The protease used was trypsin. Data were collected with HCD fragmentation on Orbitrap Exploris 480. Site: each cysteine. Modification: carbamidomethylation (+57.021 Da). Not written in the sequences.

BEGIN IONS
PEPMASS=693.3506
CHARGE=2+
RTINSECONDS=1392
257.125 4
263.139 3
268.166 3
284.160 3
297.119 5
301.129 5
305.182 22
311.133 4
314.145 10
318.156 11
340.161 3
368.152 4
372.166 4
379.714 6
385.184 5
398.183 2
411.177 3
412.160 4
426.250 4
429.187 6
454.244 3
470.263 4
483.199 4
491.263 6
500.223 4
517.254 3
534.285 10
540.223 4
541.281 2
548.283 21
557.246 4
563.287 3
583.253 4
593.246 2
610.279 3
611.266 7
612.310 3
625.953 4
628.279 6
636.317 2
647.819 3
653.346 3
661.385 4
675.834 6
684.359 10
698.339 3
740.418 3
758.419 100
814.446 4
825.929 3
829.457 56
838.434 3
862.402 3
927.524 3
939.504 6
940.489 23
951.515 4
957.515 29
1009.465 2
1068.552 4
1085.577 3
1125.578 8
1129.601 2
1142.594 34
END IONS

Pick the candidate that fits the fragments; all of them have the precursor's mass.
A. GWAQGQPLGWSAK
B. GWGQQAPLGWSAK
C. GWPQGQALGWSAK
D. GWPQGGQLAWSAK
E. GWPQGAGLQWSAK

Result: B, GWGQQAPLGWSAK.

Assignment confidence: high
Annotation: {"QQ internal": 257.125, "PLG internal": 268.166, "b3": 301.129, "y3": 305.182, "GQQ internal": 314.145, "WGQ internal": 372.166, "y7 2+": 379.714, "GQQA internal": 385.184, "b4-H2O": 411.177, "b4-NH3": 412.160, "b4": 429.187, "PLGW internal": 454.244, "y4": 491.263, "WGQQ internal": 500.223, "y10-H2O 2+": 534.285, "b5-NH3": 540.223, "y5": 548.283, "b5": 557.246, "y11-NH3 2+": 563.287, "b6-H2O": 610.279, "PLGWSA internal": 612.310, "b6": 628.279, "y7": 758.419, "y8": 829.457, "y9-H2O": 939.504, "y9-NH3": 940.489, "y9": 957.515, "y10-NH3": 1068.552, "y10": 1085.577, "y11-NH3": 1125.578, "y11": 1142.594}